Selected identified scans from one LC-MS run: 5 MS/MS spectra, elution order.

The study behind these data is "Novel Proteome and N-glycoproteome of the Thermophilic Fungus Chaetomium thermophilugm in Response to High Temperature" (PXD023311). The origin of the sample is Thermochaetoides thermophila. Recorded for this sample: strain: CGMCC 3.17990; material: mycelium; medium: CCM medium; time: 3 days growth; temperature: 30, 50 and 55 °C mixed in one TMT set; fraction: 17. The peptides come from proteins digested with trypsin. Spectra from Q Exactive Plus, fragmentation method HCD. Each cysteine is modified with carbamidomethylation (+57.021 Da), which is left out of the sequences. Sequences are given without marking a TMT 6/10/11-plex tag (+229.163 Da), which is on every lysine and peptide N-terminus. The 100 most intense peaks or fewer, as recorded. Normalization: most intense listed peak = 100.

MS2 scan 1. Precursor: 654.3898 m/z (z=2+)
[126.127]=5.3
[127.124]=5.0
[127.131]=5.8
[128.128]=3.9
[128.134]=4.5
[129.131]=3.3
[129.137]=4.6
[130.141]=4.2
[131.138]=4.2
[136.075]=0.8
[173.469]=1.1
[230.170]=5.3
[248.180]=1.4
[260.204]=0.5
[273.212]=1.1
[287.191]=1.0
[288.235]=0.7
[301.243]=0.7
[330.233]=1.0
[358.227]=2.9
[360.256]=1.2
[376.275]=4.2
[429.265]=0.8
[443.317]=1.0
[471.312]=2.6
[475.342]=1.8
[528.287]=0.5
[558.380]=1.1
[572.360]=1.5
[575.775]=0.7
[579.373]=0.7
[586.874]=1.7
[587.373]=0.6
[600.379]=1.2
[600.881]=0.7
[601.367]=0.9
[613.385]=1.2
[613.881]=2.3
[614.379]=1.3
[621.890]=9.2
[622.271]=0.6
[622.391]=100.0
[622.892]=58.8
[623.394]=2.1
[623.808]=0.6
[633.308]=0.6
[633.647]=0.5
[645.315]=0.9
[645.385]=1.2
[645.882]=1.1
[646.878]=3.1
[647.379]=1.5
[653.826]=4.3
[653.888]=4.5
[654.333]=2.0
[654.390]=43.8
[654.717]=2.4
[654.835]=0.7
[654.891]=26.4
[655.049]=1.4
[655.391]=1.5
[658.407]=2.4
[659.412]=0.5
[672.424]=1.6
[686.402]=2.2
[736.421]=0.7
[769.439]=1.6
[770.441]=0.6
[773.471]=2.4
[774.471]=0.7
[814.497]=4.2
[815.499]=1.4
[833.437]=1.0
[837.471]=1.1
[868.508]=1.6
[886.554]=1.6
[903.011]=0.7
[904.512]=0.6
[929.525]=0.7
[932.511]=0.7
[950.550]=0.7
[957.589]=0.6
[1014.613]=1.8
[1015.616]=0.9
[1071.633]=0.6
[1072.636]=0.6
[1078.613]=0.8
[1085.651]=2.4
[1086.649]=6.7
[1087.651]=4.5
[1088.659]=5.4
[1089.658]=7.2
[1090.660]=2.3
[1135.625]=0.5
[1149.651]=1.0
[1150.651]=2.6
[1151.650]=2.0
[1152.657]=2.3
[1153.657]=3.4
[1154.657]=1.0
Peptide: GALTNM(ox)VK (near certain)
Identified fragments:
622.391	prec-CH4SO 2+
622.892	prec-CH4SO 2+ iso1
654.390	prec 2+
654.891	prec 2+ iso1
127.131	reporter
126.127	reporter
230.170	tag ion
127.124	reporter
129.137	reporter
128.134	reporter
130.141	reporter
376.275	y1
131.138	reporter
128.128	reporter
129.131	reporter
358.227	b2
471.312	b3
773.471	y5-CH4SO
658.407	a5
686.402	b5
623.394	prec-CH4SO 2+ iso2
475.342	y2
868.508	b7-CH4SO
769.439	b6-CH4SO
672.424	y4-CH4SO
886.554	y6-CH4SO
572.360	b4
655.391	prec 2+ iso2
645.385	prec-H2O 2+
837.471	y5
645.882	prec-H2O 2+ iso1
558.380	y3-CH4SO
443.317	a3
833.437	b6
287.191	b1
330.233	a2
736.421	y4
774.471	y5-CH4SO iso1
932.511	b7
950.550	y6
904.512	a7
957.589	y7-CH4SO
770.441	b6-CH4SO iso1
659.412	a5 iso1

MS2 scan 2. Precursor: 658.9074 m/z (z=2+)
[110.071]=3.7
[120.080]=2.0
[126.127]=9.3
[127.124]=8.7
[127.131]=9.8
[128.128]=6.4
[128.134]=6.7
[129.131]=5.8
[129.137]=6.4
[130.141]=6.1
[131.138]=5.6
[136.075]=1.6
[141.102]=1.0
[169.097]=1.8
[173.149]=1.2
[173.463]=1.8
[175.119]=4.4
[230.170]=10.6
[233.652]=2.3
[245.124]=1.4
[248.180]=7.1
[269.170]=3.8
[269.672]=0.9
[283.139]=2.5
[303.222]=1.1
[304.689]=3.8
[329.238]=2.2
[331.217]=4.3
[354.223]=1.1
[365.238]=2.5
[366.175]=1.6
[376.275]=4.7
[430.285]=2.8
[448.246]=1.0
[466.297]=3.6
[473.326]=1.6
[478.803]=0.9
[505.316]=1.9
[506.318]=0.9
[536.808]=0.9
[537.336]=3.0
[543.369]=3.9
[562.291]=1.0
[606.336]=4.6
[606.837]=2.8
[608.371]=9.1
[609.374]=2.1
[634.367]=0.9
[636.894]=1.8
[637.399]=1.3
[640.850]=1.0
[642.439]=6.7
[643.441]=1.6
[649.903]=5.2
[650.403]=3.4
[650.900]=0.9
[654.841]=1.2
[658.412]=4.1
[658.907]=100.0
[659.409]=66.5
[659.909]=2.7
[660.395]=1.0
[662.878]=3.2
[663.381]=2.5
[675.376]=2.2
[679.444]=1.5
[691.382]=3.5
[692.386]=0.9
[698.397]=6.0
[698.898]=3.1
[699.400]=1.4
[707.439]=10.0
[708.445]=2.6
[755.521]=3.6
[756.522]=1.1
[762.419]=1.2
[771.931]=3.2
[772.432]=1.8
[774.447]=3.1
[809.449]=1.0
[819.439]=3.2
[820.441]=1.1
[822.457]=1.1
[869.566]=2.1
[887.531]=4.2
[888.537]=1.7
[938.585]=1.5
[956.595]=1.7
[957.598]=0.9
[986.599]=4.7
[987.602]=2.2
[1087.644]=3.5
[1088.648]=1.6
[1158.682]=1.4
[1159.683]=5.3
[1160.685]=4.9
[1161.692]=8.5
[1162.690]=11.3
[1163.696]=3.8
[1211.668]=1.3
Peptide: TVLVINSVSR (near certain)
Identified fragments:
658.907	prec 2+
659.409	prec 2+ iso1
230.170	tag ion
127.131	reporter
126.127	reporter
127.124	reporter
128.134	reporter
642.439	b4
128.128	reporter
129.137	reporter
130.141	reporter
129.131	reporter
131.138	reporter
649.903	prec-H2O 2+
986.599	y9
175.119	y1
331.217	b1
887.531	y8
543.369	b3
755.521	b5
650.403	prec-H2O 2+ iso1
774.447	y7
430.285	b2
659.909	prec 2+ iso2
675.376	y6
987.602	y9 iso1
869.566	b6
956.595	b7
888.537	y8 iso1
643.441	b4 iso1
938.585	b7-H2O
245.124	y2-NH3
756.522	b5 iso1
303.222	a1
448.246	y4
562.291	y5
957.598	b7 iso1
650.900	prec-H2O 2+ iso2

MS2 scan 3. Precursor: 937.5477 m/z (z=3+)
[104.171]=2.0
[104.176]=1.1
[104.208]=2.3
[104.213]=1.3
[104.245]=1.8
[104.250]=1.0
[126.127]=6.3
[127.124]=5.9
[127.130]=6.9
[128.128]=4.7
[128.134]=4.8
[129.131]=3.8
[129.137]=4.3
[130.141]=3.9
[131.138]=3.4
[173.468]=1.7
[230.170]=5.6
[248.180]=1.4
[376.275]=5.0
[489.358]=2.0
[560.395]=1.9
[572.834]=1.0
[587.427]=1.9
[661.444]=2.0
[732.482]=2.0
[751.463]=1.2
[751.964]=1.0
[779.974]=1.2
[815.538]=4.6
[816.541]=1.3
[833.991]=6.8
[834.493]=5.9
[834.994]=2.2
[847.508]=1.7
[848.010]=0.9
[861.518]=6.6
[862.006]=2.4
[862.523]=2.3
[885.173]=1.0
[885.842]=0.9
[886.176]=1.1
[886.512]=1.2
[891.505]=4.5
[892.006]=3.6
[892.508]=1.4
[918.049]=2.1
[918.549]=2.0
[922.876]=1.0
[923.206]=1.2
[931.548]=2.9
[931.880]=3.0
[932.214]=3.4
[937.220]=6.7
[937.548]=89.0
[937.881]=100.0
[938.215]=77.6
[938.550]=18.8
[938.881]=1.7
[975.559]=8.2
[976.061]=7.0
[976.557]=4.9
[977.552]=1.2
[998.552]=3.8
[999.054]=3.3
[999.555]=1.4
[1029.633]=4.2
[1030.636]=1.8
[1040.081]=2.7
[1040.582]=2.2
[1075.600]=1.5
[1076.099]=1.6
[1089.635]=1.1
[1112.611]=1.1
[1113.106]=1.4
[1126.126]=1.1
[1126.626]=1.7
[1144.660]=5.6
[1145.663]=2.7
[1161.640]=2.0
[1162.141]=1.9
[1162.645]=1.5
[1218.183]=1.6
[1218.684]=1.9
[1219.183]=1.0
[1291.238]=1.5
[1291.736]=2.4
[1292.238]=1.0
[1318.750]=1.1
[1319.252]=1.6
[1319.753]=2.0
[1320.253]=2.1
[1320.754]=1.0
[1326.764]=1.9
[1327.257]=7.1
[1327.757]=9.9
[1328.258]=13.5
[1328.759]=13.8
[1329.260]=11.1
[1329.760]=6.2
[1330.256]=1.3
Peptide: KLDVDDKGYIDEATAIK (near certain)
Identified fragments:
937.881	prec 3+ iso1
937.548	prec 3+
938.215	prec 3+ iso2
938.550	prec 3+ iso3
975.559	b11 2+
976.061	b11 2+ iso1
127.130	reporter
833.991	y11 2+
861.518	y6
126.127	reporter
834.493	y11 2+ iso1
127.124	reporter
1144.660	b6
230.170	tag ion
376.275	y1
976.557	b11 2+ iso2
128.134	reporter
128.128	reporter
815.538	b3
891.505	y12 2+
129.137	reporter
1029.633	b5
130.141	reporter
129.131	reporter
998.552	y14 2+
892.006	y12 2+ iso1
131.138	reporter
932.214	prec-H2O 3+ iso2
999.054	y14 2+ iso1
931.880	prec-H2O 3+ iso1
931.548	prec-H2O 3+
1040.081	b12 2+
1145.663	b6 iso1
862.523	y6 iso1
834.994	y11 2+ iso2
1040.582	b12 2+ iso1
918.049	b10 2+
1161.640	b15 2+
732.482	y5
918.549	b10 2+ iso1
661.444	y4
489.358	y2
587.427	b1
1162.141	b15 2+ iso1
560.395	y3
1218.684	b16 2+ iso1
1030.636	b5 iso1
1126.626	b14 2+ iso1
1218.183	b16 2+
1076.099	b13 2+ iso1
1075.600	b13 2+
1162.645	b15 2+ iso2
892.508	y12 2+ iso2
999.555	y14 2+ iso2
1113.106	y16 2+ iso1
816.541	b3 iso1
751.463	b7 2+
779.974	b8 2+
1126.126	b14 2+
1089.635	y8
1112.611	y16 2+
1219.183	b16 2+ iso2
572.834	b6 2+
751.964	b7 2+ iso1

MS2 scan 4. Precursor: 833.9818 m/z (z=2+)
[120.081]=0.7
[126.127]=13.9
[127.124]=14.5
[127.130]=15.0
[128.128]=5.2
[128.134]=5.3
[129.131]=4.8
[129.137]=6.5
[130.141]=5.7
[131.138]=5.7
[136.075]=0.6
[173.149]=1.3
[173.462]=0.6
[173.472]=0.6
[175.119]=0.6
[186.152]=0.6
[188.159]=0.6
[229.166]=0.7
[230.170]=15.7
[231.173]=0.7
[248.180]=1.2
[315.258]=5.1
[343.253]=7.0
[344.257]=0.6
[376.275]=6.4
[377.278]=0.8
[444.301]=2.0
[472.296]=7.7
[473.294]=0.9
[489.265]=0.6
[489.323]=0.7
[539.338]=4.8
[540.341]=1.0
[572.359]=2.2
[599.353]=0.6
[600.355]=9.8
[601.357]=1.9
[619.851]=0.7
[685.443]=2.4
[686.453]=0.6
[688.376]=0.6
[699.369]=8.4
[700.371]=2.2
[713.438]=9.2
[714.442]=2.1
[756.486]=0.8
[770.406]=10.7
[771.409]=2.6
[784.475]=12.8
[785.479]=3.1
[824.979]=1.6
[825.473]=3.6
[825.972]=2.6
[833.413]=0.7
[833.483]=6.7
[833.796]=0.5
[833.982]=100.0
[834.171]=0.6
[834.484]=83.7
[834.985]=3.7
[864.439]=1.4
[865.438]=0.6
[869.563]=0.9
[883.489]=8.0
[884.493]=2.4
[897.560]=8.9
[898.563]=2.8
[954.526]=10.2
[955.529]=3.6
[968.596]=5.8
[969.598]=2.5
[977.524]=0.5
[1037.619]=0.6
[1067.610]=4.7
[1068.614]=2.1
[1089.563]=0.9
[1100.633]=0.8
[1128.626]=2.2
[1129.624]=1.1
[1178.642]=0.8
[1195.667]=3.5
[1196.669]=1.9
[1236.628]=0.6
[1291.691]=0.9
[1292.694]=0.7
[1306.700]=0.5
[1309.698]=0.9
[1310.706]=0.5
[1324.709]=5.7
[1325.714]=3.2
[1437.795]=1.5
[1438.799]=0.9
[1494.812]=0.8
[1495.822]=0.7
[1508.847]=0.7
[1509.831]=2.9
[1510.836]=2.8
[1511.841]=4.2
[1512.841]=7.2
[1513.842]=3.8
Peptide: IEQLALACYK (near certain)
Identified fragments:
833.982	prec 2+
834.484	prec 2+ iso1
230.170	tag ion
127.130	reporter
127.124	reporter
126.127	reporter
784.475	b5
770.406	y4
954.526	y6
600.355	b3
713.438	b4
897.560	b6
699.369	y3
883.489	y5
472.296	b2
343.253	b1
129.137	reporter
376.275	y1
968.596	b7
1324.709	y9
130.141	reporter
131.138	reporter
128.134	reporter
128.128	reporter
315.258	a1
539.338	y2
129.131	reporter
1067.610	y7
834.985	prec 2+ iso2
825.473	prec-NH3 2+
955.529	y6 iso1
1195.667	y8
1325.714	y9 iso1
785.479	b5 iso1
898.563	b6 iso1
825.972	prec-NH3 2+ iso1
771.409	y4 iso1
969.598	b7 iso1
884.493	y5 iso1
685.443	a4
1128.626	b8
700.371	y3 iso1
572.359	a3
714.442	b4 iso1
1068.614	y7 iso1
444.301	a2
601.357	b3 iso1
1196.669	y8 iso1
824.979	prec-H2O 2+
1129.624	b8 iso1
540.341	y2 iso1
869.563	a6
473.294	b2 iso1
1291.691	b9
377.278	y1 iso1
1178.642	y8-NH3
1100.633	a8
1292.694	b9 iso1
231.173	tag ion iso1
136.075	imm(Y)
344.257	b1 iso1
686.453	a4 iso1
1306.700	y9-H2O

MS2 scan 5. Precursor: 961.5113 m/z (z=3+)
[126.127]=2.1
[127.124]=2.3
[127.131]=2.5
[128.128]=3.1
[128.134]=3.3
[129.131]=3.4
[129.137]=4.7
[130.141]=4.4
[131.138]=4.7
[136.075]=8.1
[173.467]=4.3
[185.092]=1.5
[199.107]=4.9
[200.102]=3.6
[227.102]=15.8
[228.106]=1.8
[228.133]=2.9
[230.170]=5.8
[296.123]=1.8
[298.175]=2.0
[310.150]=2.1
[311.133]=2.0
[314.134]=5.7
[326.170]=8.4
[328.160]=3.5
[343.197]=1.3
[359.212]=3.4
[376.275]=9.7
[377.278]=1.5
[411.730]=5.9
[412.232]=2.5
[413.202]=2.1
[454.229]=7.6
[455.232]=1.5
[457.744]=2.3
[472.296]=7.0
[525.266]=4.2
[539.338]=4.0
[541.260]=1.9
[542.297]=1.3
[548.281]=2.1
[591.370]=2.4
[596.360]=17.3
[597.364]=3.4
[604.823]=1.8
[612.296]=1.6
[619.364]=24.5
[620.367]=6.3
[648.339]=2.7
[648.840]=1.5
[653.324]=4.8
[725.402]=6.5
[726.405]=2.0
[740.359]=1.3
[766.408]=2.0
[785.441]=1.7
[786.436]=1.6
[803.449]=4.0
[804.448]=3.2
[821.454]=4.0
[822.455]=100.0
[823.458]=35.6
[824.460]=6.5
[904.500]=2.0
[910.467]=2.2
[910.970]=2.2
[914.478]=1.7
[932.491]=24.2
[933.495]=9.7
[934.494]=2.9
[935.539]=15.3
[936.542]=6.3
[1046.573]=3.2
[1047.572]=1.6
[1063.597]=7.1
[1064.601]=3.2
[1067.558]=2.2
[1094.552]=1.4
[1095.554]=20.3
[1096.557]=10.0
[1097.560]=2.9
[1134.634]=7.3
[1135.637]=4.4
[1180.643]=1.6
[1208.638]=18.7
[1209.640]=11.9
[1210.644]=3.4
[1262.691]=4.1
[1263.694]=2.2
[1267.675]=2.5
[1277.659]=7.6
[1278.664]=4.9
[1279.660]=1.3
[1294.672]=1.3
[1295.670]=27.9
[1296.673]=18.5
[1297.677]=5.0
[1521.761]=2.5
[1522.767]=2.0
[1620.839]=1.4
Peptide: ELFPSEYLSPEVQAQLPEGYK (near certain)
Identified fragments:
822.455	y5
823.458	y5 iso1
1295.670	b9
619.364	b3
932.491	b6
1095.554	b7
1208.638	b8
1296.673	b9 iso1
596.360	y3
227.102	int PE
935.539	y6
1209.640	b8 iso1
1096.557	b7 iso1
933.495	b6 iso1
376.275	y1
326.170	int PEV
136.075	imm(Y)
1277.659	b9-H2O
454.229	int PEVQ
1134.634	y8
1063.597	y7
472.296	b2
725.402	y4
824.460	y5 iso2
620.367	b3 iso1
936.542	y6 iso1
411.730	y5 2+
230.170	tag ion
314.134	int PSE
1297.677	b9 iso2
1278.664	b9-H2O iso1
199.107	int PE-CO
653.324	int PEVQAQ
129.137	reporter
131.138	reporter
1135.637	y8 iso1
130.141	reporter
525.266	int PEVQA
1262.691	y9
539.338	y2
803.449	b5
200.102	int QA
328.160	int QAQ
597.364	y3 iso1
129.131	reporter
1210.644	b8 iso2
359.212	b1
128.134	reporter
804.448	b5 iso1
1064.601	y7 iso1
1046.573	y7-NH3
128.128	reporter
1097.560	b7 iso2
228.133	int VQ
934.494	b6 iso2
412.232	y5 2+ iso1
1521.761	b11
1267.675	a9
127.131	reporter
591.370	a3
127.124	reporter
1067.558	a7
1263.694	y9 iso1
413.202	int SPEV
126.127	reporter
904.500	a6
298.175	int LSP
1522.767	b11 iso1
726.405	y4 iso1
296.123	int PSE-H2O
228.106	int PE iso1
785.441	b5-H2O
914.478	b6-H2O
1047.572	y7-NH3 iso1
1180.643	a8
455.232	int PEVQ iso1
185.092	int PS
377.278	y1 iso1
1620.839	b12
1279.660	b9-H2O iso2